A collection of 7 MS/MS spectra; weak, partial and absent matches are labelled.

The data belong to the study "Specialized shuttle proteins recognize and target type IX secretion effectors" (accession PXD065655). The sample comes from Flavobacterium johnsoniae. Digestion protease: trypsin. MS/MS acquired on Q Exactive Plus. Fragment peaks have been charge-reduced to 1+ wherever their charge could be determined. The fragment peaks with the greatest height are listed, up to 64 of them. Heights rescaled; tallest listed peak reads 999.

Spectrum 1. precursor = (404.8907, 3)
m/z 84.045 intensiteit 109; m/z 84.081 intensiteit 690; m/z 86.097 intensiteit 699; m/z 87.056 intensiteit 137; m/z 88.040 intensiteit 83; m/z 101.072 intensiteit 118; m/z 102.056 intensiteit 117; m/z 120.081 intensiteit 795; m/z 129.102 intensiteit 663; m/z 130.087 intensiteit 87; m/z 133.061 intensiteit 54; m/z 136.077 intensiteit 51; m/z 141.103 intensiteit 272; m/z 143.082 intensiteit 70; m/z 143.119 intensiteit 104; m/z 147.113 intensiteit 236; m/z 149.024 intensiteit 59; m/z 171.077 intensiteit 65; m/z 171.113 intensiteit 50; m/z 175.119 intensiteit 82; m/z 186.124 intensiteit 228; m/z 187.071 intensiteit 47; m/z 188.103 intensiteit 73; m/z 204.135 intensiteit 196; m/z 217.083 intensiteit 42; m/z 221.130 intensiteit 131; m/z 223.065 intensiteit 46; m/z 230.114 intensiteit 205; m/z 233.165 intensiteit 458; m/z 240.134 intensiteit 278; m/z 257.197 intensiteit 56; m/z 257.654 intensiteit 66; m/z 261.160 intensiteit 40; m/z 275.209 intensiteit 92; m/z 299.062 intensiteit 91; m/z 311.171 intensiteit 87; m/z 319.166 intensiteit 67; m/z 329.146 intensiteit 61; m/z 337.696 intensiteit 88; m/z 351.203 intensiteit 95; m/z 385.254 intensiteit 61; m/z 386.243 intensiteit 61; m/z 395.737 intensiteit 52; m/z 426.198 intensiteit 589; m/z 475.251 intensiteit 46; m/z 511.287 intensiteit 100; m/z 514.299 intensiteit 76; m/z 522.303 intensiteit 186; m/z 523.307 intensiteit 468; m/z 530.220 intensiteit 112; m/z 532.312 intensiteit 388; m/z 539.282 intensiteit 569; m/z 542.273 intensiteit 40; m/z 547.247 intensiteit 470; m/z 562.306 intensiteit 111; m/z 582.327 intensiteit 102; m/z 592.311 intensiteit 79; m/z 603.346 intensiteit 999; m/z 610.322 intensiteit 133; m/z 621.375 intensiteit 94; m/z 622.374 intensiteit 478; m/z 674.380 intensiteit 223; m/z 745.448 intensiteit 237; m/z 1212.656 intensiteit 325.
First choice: (-17.03)-QKADLAAEQKK (confident, 99%)
Intensity explained: 56%
Bond coverage: 8 of 10
Annotation:
  147.11 y(1)
  275.21 y(2)
  532.31 y(4)
  603.35 y(5)
  674.38 y(6)
  337.70 y(6) 2+
  240.13 b(2)
  311.17 b(3)
  426.20 b(4)
  539.28 b(5)
  610.32 b(6)
  129.10 y(1)-H2O
  130.09 y(1)-NH3
  257.20 y(2)-H2O
  385.25 y(3)-H2O
  386.24 y(3)-NH3
  514.30 y(4)-H2O
  257.65 y(4)-H2O 2+
  592.31 b(6)-H2O
  84.05 a(1)
  511.29 a(5)
  582.33 a(6)
  1212.66 parent
  329.15 internal AEQ
  84.08 immonium K-NH3
  86.10 immonium L/I
  88.04 immonium D
  101.07 immonium Q
  102.06 immonium E

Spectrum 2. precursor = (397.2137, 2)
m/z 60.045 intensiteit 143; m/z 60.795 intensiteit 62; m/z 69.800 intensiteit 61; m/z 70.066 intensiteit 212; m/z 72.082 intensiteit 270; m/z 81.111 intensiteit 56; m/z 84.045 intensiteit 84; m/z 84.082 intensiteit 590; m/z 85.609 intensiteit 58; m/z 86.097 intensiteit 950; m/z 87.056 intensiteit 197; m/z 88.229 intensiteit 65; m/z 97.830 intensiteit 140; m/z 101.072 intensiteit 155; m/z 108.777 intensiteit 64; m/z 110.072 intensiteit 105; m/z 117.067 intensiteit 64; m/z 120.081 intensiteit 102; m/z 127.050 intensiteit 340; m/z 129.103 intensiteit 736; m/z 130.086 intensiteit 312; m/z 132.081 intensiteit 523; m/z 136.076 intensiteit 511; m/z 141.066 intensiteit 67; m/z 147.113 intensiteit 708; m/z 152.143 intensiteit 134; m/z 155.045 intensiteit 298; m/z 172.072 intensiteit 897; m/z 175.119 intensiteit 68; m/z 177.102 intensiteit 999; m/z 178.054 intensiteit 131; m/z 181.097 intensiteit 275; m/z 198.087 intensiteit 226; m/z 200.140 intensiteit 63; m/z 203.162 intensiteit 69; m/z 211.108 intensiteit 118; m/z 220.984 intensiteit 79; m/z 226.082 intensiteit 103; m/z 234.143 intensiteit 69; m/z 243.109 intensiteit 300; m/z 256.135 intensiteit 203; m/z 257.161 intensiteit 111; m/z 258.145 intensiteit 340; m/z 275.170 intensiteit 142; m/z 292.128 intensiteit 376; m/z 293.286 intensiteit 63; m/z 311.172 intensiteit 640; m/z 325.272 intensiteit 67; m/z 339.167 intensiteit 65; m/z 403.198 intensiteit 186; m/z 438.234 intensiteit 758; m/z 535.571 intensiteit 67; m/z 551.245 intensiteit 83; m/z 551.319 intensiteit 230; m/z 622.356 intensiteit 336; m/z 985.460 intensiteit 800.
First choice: GNALYQK (confident, 99%)
Intensity explained: 55%
Bond coverage: 5 of 6
Annotation:
  147.11 y(1)
  275.17 y(2)
  438.23 y(3)
  551.32 y(4)
  622.36 y(5)
  172.07 b(2)
  243.11 b(3)
  129.10 y(1)-H2O
  130.09 y(1)-NH3
  257.16 y(2)-H2O
  258.15 y(2)-NH3
  155.05 b(2)-NH3
  226.08 b(3)-NH3
  339.17 b(4)-NH3
  292.13 internal YQ
  84.05 immonium Q-NH3
  84.08 immonium K-NH3
  86.10 immonium L/I
  87.06 immonium N
  101.07 immonium Q
  136.08 immonium Y

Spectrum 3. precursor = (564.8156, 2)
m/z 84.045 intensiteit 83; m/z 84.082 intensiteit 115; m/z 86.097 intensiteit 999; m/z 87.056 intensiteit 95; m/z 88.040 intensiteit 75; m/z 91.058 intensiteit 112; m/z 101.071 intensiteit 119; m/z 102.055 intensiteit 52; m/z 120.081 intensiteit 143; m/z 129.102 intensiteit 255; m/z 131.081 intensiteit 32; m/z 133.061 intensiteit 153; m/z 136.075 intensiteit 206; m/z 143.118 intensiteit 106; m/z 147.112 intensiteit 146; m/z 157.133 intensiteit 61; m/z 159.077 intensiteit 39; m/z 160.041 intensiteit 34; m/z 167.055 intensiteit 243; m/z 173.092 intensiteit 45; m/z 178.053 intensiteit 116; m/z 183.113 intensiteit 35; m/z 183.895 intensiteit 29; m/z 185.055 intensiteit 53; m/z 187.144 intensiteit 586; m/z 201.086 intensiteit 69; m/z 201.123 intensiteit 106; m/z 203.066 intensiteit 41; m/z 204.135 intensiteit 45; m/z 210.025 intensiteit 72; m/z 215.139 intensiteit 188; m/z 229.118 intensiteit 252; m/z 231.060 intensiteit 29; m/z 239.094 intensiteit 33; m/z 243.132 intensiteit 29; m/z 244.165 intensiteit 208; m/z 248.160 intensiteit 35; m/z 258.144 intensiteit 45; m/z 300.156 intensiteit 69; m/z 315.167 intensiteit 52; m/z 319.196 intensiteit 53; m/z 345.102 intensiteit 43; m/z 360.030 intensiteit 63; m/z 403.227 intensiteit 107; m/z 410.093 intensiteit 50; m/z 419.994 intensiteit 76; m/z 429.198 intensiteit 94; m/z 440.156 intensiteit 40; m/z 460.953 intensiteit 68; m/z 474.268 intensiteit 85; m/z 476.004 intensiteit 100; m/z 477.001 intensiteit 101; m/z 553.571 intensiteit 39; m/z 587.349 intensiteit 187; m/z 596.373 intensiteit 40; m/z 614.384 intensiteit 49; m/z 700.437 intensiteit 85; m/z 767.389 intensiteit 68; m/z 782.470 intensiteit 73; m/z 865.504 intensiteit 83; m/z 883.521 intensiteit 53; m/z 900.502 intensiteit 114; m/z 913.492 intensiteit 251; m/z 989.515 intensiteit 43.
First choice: IDAELIAAQGK (confident, 99%)
Intensity explained: 42%
Bond coverage: 8 of 10
Protein match: Isocitrate dehydrogenase [NADP] (SAMN05444388_10679, A0A1M5PWD0)
Location: 697-707
Annotation:
  147.11 y(1)
  204.14 y(2)
  403.23 y(4)
  474.27 y(5)
  587.35 y(6)
  700.44 y(7)
  900.50 y(9)
  229.12 b(2)
  300.16 b(3)
  429.20 b(4)
  129.10 y(1)-H2O
  315.17 y(3)-NH3
  201.12 a(2)
  84.05 immonium E-H2O
  84.08 immonium K-NH3
  86.10 immonium L/I
  88.04 immonium D
  101.07 immonium Q
  102.06 immonium E

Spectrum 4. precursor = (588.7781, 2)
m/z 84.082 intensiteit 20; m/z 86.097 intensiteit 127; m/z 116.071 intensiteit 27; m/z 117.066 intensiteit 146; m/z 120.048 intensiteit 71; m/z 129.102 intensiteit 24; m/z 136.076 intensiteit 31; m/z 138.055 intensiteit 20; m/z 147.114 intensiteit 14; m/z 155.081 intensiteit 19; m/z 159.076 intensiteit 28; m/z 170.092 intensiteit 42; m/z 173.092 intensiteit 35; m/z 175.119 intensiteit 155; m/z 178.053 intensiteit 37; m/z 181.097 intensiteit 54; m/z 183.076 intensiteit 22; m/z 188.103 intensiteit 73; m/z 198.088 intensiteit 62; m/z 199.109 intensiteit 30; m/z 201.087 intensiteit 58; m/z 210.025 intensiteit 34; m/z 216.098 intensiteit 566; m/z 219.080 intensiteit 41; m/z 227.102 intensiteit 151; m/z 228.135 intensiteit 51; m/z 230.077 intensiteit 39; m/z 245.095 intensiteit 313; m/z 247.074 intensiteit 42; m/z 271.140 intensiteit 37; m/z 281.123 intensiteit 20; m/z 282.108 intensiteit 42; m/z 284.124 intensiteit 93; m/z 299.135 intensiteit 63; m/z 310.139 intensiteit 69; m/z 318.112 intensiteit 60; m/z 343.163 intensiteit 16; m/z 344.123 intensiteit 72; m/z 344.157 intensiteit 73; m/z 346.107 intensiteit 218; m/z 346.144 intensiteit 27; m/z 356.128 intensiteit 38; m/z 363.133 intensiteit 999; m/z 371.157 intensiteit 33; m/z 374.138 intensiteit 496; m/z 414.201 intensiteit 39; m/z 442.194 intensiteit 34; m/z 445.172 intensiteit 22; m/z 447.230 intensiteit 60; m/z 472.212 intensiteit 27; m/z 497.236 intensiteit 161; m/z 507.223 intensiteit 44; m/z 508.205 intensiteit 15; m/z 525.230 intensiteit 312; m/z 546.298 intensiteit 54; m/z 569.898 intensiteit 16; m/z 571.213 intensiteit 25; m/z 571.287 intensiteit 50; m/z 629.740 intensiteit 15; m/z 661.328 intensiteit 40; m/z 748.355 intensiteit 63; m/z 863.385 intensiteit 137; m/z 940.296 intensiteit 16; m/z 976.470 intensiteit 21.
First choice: EAIDSDVTGNR (fairly confident, 90%)
Intensity explained: 13%
Bond coverage: 7 of 10
Annotation:
  175.12 y(1)
  447.23 y(4)
  546.30 y(5)
  661.33 y(6)
  748.36 y(7)
  863.39 y(8)
  976.47 y(9)
  201.09 b(2)
  183.08 b(2)-H2O
  173.09 a(2)
  86.10 immonium L/I

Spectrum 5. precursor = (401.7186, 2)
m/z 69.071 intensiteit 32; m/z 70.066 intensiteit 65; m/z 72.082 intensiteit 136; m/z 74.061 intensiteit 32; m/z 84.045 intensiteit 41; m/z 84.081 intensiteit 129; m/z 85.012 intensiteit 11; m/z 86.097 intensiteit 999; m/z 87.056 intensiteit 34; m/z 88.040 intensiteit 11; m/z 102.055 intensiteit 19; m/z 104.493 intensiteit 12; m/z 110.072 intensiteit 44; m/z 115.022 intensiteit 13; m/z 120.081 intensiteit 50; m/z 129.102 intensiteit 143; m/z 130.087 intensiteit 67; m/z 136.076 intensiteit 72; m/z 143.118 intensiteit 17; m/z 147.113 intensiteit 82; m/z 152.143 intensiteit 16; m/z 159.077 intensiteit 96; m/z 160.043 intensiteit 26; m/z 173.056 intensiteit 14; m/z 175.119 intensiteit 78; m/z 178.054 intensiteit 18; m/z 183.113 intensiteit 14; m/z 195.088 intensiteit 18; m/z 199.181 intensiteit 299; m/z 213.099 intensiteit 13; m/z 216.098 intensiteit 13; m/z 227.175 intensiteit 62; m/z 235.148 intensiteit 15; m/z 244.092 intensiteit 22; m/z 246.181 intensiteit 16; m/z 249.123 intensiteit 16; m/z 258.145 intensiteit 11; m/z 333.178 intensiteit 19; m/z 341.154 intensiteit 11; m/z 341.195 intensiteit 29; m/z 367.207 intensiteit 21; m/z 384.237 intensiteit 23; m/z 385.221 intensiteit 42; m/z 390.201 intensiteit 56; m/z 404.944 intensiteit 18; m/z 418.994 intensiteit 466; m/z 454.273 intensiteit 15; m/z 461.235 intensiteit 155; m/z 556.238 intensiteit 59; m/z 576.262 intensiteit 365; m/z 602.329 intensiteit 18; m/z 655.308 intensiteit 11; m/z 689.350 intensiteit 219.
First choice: ILDQEGK (fairly confident, 85%) / LIEDNAK (doubtful, 5%)
Intensity explained: 62%
Bond coverage: 5 of 6
Protein match: Relaxase/Mobilisation nuclease domain-containing protein (SAMN05444388_11639, A0A1M5V879)
Location: 233-239
Annotation (top candidate):
  147.11 y(1)
  333.18 y(3)
  461.24 y(4)
  576.26 y(5)
  689.35 y(6)
  227.18 b(2)
  129.10 y(1)-H2O
  130.09 y(1)-NH3
  199.18 a(2)
  216.10 internal DQ-CO
  244.09 internal DQ
  84.05 immonium E-H2O
  84.08 immonium K-NH3
  86.10 immonium L/I
  88.04 immonium D
  102.06 immonium E

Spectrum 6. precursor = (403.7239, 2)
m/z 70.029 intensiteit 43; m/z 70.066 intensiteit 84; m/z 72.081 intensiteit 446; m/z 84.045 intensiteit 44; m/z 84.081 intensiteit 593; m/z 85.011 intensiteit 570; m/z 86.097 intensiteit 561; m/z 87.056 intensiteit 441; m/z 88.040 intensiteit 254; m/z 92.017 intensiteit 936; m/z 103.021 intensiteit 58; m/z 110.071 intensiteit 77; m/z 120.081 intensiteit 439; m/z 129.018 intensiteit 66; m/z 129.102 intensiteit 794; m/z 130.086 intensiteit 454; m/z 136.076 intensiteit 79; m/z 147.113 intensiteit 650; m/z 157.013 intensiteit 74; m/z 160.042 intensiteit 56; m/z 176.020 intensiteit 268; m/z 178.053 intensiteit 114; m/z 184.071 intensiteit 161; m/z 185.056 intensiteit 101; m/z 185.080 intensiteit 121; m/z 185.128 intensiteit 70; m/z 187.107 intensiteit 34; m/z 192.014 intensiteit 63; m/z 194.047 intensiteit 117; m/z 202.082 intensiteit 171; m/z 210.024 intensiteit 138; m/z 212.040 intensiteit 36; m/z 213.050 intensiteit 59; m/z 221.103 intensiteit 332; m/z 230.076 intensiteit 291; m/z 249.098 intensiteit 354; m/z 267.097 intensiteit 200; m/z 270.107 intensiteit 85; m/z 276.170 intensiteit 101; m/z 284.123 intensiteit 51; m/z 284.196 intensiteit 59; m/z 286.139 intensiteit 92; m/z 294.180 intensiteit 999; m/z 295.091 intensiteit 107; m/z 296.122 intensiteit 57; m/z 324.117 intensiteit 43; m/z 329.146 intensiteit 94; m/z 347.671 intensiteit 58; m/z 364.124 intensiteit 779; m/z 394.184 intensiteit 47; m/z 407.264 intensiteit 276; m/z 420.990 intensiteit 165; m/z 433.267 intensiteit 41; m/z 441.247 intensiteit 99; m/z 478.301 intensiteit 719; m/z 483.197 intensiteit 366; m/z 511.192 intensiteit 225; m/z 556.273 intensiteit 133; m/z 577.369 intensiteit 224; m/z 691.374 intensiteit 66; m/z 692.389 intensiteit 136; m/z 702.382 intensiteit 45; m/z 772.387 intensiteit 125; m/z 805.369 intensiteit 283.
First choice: NDVFIAK (leaning, 80%) / none of these (doubtful, 20%)
Annotation:
  147.11 y(1)
  478.30 y(4)
  577.37 y(5)
  692.39 y(6)
  230.08 b(2)
  329.15 b(3)
  129.10 y(1)-H2O
  130.09 y(1)-NH3
  213.05 b(2)-NH3
  87.06 a(1)
  202.08 a(2)
  72.08 immonium V
  84.08 immonium K-NH3
  86.10 immonium L/I
  88.04 immonium D
  120.08 immonium F

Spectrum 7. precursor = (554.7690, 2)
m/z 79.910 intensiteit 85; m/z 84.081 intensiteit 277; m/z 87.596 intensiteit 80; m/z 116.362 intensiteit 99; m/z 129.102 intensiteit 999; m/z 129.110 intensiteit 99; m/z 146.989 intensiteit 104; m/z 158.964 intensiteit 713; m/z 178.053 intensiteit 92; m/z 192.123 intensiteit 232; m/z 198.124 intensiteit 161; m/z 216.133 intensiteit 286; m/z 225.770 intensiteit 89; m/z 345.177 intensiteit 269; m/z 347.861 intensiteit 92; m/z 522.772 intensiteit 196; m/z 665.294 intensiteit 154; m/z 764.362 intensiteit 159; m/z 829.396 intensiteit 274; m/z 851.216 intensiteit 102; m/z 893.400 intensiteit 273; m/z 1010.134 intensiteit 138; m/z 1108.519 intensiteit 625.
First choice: SKEVQDM(+15.99)QK (fairly confident, 90%)
Intensity explained: 50%
Bond coverage: 3 of 8
Annotation:
  665.29 y(5)
  764.36 y(6)
  893.40 y(7)
  216.13 b(2)
  345.18 b(3)
  129.10 y(1)-H2O
  198.12 b(2)-H2O
  522.77 parent-CH4SO 2+
  84.08 immonium K-NH3